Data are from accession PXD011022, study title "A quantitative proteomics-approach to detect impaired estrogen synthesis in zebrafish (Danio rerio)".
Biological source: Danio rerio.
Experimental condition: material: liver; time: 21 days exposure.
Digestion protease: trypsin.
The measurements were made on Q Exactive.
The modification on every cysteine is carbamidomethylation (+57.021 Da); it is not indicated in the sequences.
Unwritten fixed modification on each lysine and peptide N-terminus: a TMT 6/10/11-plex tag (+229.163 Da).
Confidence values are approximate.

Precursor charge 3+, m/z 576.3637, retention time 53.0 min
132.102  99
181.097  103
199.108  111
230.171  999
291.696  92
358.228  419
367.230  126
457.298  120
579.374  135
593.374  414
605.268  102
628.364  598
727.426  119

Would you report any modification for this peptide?
No, none to report.

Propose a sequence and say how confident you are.
QVGNVTKPTIVI, 98%

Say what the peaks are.
y1 at 132.102, internal PT-H2O at 181.097, internal PT at 199.108, cleaved tag at 230.171, b1 at 358.228, b2 at 457.298, b7(2+) at 593.374, b4 at 628.364, b5 at 727.426

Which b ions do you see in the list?
b1, b2, b4, b5 and b7.